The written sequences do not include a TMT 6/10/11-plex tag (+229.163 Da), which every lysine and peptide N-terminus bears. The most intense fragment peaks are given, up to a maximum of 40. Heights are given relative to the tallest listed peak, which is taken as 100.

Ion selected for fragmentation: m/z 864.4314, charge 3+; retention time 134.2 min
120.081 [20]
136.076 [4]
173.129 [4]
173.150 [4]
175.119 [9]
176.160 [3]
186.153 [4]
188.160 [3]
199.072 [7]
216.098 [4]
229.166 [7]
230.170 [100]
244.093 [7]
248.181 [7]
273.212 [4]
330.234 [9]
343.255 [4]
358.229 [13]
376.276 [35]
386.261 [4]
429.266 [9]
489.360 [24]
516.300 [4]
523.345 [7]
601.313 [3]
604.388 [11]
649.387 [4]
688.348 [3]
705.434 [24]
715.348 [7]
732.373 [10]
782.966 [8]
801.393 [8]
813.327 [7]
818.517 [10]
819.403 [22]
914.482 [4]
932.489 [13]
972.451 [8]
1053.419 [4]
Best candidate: ASS(ph)EETSSIDTNELITDLK
Reliability: 0.50
Could also be: AS(ph)SEETSSIDTNELITDLK, probability 0.35
Observed mass: 2590.272 Da
Fragment assignments for the leading candidate: 230.17 (tag ion), 376.28 (y1+), 489.36 (y2+), 705.43 (y4+), 604.39 (y3+), 818.52 (y5+), 715.35 (b5-H3PO4+), 813.33 (b5+), 273.21 (a1+)

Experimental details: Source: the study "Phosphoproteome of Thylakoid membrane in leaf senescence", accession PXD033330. Sample: Arabidopsis thaliana. Sample details: material: leaf thylakoid membrane; extract: phosphopeptides (Fe3+-NTA IMAC enrichment); fraction: 03. The digestion used trypsin. The peptides were measured on Q Exactive.